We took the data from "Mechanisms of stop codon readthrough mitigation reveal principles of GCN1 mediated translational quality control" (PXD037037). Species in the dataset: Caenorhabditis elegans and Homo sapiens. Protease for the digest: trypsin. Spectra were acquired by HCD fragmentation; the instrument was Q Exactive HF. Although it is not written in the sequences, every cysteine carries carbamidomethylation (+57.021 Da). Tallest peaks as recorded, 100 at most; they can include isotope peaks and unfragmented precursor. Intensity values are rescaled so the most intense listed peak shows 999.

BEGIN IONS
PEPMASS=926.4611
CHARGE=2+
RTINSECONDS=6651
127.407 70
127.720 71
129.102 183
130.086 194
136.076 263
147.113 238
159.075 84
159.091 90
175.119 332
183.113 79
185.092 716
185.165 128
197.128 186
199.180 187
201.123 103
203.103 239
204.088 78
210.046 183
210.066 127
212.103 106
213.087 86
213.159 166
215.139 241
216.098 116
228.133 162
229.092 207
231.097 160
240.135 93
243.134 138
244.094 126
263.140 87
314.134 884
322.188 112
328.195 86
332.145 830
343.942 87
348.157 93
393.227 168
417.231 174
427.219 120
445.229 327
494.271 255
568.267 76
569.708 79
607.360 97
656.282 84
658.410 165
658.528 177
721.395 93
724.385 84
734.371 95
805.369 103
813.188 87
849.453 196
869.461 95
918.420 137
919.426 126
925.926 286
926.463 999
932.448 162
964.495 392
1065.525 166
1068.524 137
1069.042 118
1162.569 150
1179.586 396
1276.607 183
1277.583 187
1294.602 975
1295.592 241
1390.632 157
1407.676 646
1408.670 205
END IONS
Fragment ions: 175.12 y1, 185.09 b2-H2O, 197.13 int. LT-H2O, 203.10 b2, 213.09 int. TE-H2O, 215.14 int. LT, 216.10 int. NT, 228.13 int. NL, 231.10 int. TE, 243.13 int. EI, 244.09 int. DQ, 314.13 b3-H2O, 322.19 y2, 332.15 b3, 393.23 y3, 417.23 a4, 427.22 b4-H2O, 445.23 b4, 494.27 y4, 607.36 y5, 721.40 y6, 849.45 y7, 926.46 p(2+), 964.50 y8, 1065.53 y9, 1162.57 y10-NH3, 1179.59 y10, 1276.61 y11-H2O, 1277.58 y11-NH3, 1294.60 y11, 1390.63 y12-NH3, 1407.68 y12, 1408.67 y12 M+1
Candidate sequences:
#1 TTEIIDNTDQNLTAFR 99%
Mods: none; Molecular formula: C78H126N22O30; Precursor mass error: +3.6 ppm; Matched intensity: 66%; Backbone bonds with an ion: 14 of 15; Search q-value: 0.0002; Taxon: Caenorhabditis elegans